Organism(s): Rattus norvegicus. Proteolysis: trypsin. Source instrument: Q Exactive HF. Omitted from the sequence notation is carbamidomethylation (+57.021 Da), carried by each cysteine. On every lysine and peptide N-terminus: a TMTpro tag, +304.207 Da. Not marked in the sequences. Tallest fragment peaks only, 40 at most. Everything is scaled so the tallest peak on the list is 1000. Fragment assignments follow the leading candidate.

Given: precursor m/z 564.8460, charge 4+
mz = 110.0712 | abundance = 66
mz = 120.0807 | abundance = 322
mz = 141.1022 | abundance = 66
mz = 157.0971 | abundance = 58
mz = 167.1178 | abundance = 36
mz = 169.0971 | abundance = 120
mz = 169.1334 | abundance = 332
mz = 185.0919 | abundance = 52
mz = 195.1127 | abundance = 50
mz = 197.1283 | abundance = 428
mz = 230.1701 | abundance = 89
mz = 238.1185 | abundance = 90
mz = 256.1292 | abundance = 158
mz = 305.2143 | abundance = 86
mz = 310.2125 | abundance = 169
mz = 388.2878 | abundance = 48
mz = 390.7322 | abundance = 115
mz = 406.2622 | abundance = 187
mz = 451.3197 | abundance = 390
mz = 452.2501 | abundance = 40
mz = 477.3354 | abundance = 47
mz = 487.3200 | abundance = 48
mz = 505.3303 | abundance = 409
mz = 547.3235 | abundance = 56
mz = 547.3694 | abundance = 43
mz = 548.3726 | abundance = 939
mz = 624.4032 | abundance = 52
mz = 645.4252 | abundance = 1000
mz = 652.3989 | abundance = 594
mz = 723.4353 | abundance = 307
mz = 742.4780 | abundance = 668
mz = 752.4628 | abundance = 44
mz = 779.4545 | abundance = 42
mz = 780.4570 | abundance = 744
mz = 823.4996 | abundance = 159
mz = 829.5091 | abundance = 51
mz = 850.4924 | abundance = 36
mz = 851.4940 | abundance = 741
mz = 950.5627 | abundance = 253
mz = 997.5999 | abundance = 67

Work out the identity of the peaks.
{"645.43": "y3", "548.37": "y2", "780.46": "b5", "851.49": "b6", "742.48": "y4", "652.40": "b3", "197.13": "internal-VP", "505.33": "b2", "451.32": "y1", "169.13": "internal-VP-CO", "120.08": "Imm-F", "723.44": "b4", "950.56": "b7", "406.26": "b1", "310.21": "internal-PVL", "823.50": "a6", "256.13": "internal-PAS", "169.10": "internal-PA", "238.12": "internal-PAS-H2O", "305.21": "tag ion", "997.60": "y7", "141.10": "internal-PA-CO", "157.10": "internal-SP-CO", "624.40": "a3", "185.09": "internal-SP", "829.51": "y5", "195.11": "internal-PP", "487.32": "b2-H2O", "477.34": "a2", "752.46": "a5", "167.12": "internal-PP-CO"}

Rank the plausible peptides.
TVFAGAVPVLPASPPPK - 0.99

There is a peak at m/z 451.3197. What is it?
mz=451.3197; ion=y1; description=the last residue (K), charge 1+

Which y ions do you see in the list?
y1, y2, y3, y4, y5 and y7.

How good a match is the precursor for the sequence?
The deviation from the calculated m/z of 564.8457 is +0.5 ppm.

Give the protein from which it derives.
Epidermal growth factor receptor substrate 15-like 1 (Eps15l1, A0A8I6A726), residues 217 to 233.